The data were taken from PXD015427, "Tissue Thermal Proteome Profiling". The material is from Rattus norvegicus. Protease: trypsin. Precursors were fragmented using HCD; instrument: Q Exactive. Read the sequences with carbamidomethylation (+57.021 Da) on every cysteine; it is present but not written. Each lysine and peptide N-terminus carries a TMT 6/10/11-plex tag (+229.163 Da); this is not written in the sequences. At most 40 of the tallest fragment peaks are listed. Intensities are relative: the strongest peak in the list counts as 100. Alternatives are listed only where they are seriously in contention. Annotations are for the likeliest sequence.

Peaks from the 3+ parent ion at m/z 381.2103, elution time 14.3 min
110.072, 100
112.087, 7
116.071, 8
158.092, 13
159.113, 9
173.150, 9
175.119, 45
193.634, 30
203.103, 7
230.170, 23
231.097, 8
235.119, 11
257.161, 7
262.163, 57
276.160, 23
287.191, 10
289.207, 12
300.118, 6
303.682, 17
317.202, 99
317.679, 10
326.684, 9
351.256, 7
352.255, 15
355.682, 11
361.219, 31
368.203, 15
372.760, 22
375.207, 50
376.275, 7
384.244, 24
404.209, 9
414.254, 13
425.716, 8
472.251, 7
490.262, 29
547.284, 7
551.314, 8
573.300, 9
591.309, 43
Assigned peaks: immonium H (110.072); immonium R-NH3 (112.087); y1-NH3+ (158.092); y1+ (175.119); internal TE-CO (203.103); intact tag (230.170); internal TE (231.097); internal PH (235.119); y2-NH3+ (257.161); b3++ (276.160); a1+ (289.207); b1+ (317.202); b4-H2O++ (317.679); b4++ (326.684); y6-H2O++ (355.682); y3+ (361.219); p-H2O+++ (375.207); y7-H2O++ (404.209); b2+ (414.254); b6-H2O++ (425.716); y4-H2O+ (472.251); y4+ (490.262); b3+ (551.314); y5-H2O+ (573.300); y5+ (591.309)
Shortlist:
  SPHTESVR [99%]
Monoisotopic mass: 1140.6090 Da | Source protein: Marker of proliferation Ki-67 (Mki67, A0ABK0LEZ5) | Organism: Rattus norvegicus